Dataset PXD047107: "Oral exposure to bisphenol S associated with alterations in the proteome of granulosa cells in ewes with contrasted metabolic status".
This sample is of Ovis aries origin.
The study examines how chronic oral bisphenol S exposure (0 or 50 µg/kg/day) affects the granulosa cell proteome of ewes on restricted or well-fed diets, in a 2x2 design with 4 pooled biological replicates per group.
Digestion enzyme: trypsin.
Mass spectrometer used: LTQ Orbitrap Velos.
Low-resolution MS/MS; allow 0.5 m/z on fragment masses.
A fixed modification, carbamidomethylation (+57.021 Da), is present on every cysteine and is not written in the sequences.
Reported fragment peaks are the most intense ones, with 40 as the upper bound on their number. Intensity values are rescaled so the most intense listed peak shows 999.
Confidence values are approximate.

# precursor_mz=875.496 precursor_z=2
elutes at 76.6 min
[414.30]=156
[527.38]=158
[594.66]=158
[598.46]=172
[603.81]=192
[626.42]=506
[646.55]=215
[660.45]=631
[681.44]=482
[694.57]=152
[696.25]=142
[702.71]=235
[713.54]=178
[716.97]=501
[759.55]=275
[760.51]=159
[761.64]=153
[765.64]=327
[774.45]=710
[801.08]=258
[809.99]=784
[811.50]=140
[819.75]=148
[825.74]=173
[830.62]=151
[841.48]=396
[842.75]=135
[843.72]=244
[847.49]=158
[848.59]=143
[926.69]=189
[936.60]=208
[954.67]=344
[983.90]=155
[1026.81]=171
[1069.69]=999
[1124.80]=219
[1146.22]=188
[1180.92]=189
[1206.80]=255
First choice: RQELVSKIDHILDAL
How sure: 99%
Next best: n/a
Mods: none | Elemental formula: C77H132N22O24 | Calculated monoisotopic mass: 1748.9785 Da | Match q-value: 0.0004 | Neutral mass: 1748.977 Da | Residues the ladder does not order: R1-E3, H10-I11
Ion assignments: 681.44 (y6+) | 1124.80 (y10+) | 414.30 (b3+) | 527.38 (b4+) | 626.42 (b5+) | 713.54 (b6+) | 841.48 (b7+) | 954.67 (b8+) | 1069.69 (b9+) | 660.45 (b11++) | 716.97 (b12++) | 774.45 (b13++) | 809.99 (b14++) | 936.60 (b8-H2O+) | 598.46 (a5+) | 926.69 (a8+) | 1206.80 (b10+ or y11-NH3+)